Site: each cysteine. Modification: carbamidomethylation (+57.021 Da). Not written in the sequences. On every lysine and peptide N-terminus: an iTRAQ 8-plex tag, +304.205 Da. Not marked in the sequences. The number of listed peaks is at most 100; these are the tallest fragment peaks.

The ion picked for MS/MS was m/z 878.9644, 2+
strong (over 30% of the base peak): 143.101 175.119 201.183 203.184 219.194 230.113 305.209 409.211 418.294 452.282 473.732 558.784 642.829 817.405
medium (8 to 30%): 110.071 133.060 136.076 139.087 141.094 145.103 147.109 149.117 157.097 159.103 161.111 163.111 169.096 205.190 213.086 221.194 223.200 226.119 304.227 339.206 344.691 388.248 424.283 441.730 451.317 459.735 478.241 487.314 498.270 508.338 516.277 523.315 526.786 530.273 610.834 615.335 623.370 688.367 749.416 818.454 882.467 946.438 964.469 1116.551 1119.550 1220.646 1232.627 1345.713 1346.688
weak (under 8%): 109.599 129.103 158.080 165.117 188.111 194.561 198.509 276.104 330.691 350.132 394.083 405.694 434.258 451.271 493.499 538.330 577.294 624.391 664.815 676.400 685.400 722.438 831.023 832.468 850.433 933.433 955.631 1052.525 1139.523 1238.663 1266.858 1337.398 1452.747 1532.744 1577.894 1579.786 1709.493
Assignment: FYSDFAVDGK (90%)
Mods: only the fixed ones
Explained intensity: 15%
Bond coverage: 8 of 9
From protein: Phosphatidylinositol-specific phospholipase C X domain-containing protein (PTTT1_LOCUS50183, A0A8J9SIT8)
Protein positions: 223-232
Observed mass: 1755.914 Da
Peak annotations:
- 136.076: Imm-Y
- 424.283: a(1)
- 451.317: y(1)
- 452.282: b(1)
- 508.338: y(2)
- 615.335: b(2)
- 623.370: y(3)
- 722.438: y(4)
- 817.405: b(4)
- 964.469: b(5)
- 1116.551: b(7)-18

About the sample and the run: Sampled organism(s): Phaeodactylum tricornutum. Experimental condition: material: cells. The digestion used trypsin. The measurements were made on LTQ Orbitrap Velos.